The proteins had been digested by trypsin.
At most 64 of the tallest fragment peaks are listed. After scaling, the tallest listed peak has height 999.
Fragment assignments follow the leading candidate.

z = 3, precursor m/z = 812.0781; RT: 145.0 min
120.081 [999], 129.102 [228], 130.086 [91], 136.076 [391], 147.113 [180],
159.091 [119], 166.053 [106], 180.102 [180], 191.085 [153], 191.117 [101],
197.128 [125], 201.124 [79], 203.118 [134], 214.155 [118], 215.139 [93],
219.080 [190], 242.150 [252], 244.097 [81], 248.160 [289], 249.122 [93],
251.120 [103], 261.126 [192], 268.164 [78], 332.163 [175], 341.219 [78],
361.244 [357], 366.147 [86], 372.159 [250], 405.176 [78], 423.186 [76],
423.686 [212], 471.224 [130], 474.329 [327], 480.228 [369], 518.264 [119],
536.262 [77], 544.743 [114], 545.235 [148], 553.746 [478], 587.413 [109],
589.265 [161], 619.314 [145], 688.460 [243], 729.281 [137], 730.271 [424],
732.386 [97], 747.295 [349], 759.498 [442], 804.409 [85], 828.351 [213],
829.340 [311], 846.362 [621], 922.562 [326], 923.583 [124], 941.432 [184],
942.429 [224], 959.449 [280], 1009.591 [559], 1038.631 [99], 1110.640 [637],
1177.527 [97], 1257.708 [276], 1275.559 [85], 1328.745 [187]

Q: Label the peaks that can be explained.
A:
m/z 147.113: y1 +K
m/z 248.160: y2 +T
m/z 361.244: y3 +L
m/z 474.329: y4 +I
m/z 587.413: y5 +I
m/z 688.460: y6 +T
m/z 759.498: y7 +A
m/z 922.562: y8 +Y
m/z 1009.591: y9 +S
m/z 1110.640: y10 +T
m/z 1257.708: y11 +F
m/z 1328.745: y12 +A
m/z 242.150: b2 +QL
m/z 747.295: b6
m/z 846.362: b7 +V
m/z 959.449: b8 +L
m/z 1177.527: b10 +M[Oxidation]A
m/z 129.102: y1-H2O
m/z 130.086: y1-NH3
m/z 372.159: b3-NH3
m/z 729.281: b6-H2O
m/z 730.271: b6-NH3
m/z 828.351: b7-H2O
m/z 829.340: b7-NH3
m/z 941.432: b8-H2O
m/z 942.429: b8-NH3
m/z 214.155: a2
m/z 191.085: internal M[Oxidation]A-CO
m/z 197.128: internal TI-H2O
m/z 215.139: internal TI
m/z 219.080: internal M[Oxidation]A
m/z 249.122: internal FT
m/z 261.126: internal LM[Oxidation]
m/z 332.163: internal LM[Oxidation]A
m/z 366.147: internal M[Oxidation]AF
m/z 423.186: internal TSYA
m/z 120.081: F immonium
m/z 136.076: Y immonium

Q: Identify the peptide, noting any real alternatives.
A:
1) QLM[Oxidation]DNEVLM[Oxidation]AFTSYATIILTK (prob. 99%)

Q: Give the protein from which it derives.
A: Microsomal glutathione S-transferase 1 (Mgst1, Q91VS7), residues 6 to 26.

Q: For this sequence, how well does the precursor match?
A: m/z (calc) = 812.0797; error = -1.9 ppm.